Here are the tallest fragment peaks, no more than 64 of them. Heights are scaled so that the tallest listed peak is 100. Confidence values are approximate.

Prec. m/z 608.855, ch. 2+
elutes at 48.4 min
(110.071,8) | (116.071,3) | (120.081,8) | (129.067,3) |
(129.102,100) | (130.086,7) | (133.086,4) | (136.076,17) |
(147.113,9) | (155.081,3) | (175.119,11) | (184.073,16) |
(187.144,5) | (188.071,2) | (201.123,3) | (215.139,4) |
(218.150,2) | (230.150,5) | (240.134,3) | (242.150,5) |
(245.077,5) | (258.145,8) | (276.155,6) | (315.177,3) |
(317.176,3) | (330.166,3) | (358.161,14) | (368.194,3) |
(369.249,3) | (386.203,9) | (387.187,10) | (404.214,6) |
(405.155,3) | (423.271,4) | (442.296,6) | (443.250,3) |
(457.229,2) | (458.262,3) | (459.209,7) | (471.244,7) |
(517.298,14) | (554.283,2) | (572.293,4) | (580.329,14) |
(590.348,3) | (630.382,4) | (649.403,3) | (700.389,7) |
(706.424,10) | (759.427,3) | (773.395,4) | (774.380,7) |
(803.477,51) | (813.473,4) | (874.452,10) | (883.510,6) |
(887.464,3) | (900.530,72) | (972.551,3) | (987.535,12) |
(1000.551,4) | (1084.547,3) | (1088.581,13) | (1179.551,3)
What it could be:
* STKPPGTFLLR (confidence 99%)
Modified residues: none
Chemical formula: C56H93N15O15
Calculated mass: 1215.6976 Da
Bonds covered: 5 of 10
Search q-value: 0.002
Protein: Signal transducer and activator of transcription 3 (STAT3, P40763)
Location: 599-609
Protein's organism: Homo sapiens
Fragment matches:
(110.071,8) [?] | (116.071,3) [?] | (120.081,8) [immonium F] | (129.067,3) [?] |
(129.102,100) [?] | (130.086,7) [?] | (133.086,4) [?] | (136.076,17) [?] |
(147.113,9) [?] | (155.081,3) [?] | (175.119,11) [y1] | (184.073,16) [?] |
(187.144,5) [?] | (188.071,2) [?] | (201.123,3) [?] | (215.139,4) [?] |
(218.150,2) [?] | (230.150,5) [?] | (240.134,3) [?] | (242.150,5) [?] |
(245.077,5) [?] | (258.145,8) [?] | (276.155,6) [?] | (315.177,3) [?] |
(317.176,3) [?] | (330.166,3) [?] | (358.161,14) [?] | (368.194,3) [?] |
(369.249,3) [?] | (386.203,9) [?] | (387.187,10) [?] | (404.214,6) [?] |
(405.155,3) [?] | (423.271,4) [?] | (442.296,6) [?] | (443.250,3) [?] |
(457.229,2) [?] | (458.262,3) [?] | (459.209,7) [?] | (471.244,7) [?] |
(517.298,14) [?] | (554.283,2) [?] | (572.293,4) [?] | (580.329,14) [?] |
(590.348,3) [?] | (630.382,4) [?] | (649.403,3) [y5] | (700.389,7) [?] |
(706.424,10) [y6] | (759.427,3) [?] | (773.395,4) [?] | (774.380,7) [?] |
(803.477,51) [y7] | (813.473,4) [?] | (874.452,10) [?] | (883.510,6) [y8-NH3] |
(887.464,3) [?] | (900.530,72) [y8] | (972.551,3) [?] | (987.535,12) [?] |
(1000.551,4) [?] | (1084.547,3) [?] | (1088.581,13) [?] | (1179.551,3) [?]
Looks chimeric with: KTLDEILQEK (2+, m/z 608.84): y1 147.113, b2 230.150, y2 276.155, y3 404.214, b4 458.262, y4 517.298, y5 630.382, b6 700.389, y6 759.427, b7 813.473, y7 874.452, y8 987.535, y9 1088.581

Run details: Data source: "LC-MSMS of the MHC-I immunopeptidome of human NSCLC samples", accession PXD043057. Derived from Homo sapiens. Sample conditions: material: lung tumor tissue; clinical group: non-small cell lung carcinoma; extract: MHC class I immunoprecipitation (W6/32), eluted peptides. There was no protease digestion in this experiment. Source instrument: orbitrap.